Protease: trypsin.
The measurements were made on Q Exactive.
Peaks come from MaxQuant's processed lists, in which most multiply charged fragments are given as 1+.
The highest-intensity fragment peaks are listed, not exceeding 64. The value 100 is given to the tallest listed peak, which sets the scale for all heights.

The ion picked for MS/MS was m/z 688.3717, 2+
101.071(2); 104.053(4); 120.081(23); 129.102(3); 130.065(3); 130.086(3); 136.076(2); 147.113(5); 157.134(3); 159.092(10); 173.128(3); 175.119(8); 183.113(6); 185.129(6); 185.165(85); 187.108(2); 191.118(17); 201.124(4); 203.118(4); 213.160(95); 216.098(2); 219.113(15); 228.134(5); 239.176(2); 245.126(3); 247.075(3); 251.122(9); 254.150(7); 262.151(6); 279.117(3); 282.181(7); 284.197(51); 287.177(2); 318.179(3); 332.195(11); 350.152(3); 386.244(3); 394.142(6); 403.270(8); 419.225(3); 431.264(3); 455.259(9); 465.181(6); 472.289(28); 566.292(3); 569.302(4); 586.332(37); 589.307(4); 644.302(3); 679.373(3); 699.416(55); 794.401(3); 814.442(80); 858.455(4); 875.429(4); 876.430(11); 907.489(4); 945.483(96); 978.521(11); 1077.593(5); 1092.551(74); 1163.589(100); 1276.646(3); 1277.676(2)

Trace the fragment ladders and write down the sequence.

From precursor m/z 688.3717 and charge 2+, the neutral mass comes to 1374.729 Da.

y series (read from the C-terminus; start 19.018, water plus a proton):
y1 175.119: +156.101 = R
y2 262.151: +87.032 = S
y4 472.289: +210.138 = perhaps L/I + P (order unknown)
y5 586.332: +114.043 = N
y6 699.416: +113.084 = L/I
y7 814.442: +115.026 = D
y8 945.483: +131.041 = M
y9 1092.551: +147.068 = F
y10 1163.589: +71.038 = A
How far from the last y ion to MH+? 212.15 = perhaps L/I + V (order unknown)

Reading the b ions from the N-terminus, with a proton (1.007) as the start:
b2 213.160: +212.153 = perhaps L/I + V (order unknown)
b3 284.197: +71.037 = A
b4 431.264: +147.067 = F

These steps get as far as (212.153 Da)AFMDLN(210.138 Da)SR, leaving the gaps open. Each L may be isoleucine.

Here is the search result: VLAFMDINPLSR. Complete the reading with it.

VL accounts for the 212.153 gap (calc. 212.152).
PL accounts for the 210.138 gap (calc. 210.137).
Total: 1374.733 Da calculated, 1374.729 Da from the precursor.

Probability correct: 99%
Fragment matches:
ion	m/z
y10	1163.589
y8	945.483
b2	213.160
a2	185.165
y7	814.442
y9	1092.551
y6	699.416
b3	284.197
y5	586.332
y4	472.289
immonium F	120.081
internal AF-CO	191.118
internal AF	219.113
internal LAF	332.195
y4-NH3	455.259
internal FM-CO	251.122
y1	175.119
a4	403.270
internal LA	185.129
internal AFMD	465.181
internal FMD	394.142
internal LS-H2O	183.113
y2	262.151
internal IN	228.134
y5-NH3	569.302
internal LS	201.124
immonium M	104.053
internal LA-CO	157.134
internal AFM	350.152
internal FM	279.117
internal LS-CO	173.128
internal MD	247.075
precursor-H2O++	679.373
y2-NH3	245.126
b4	431.264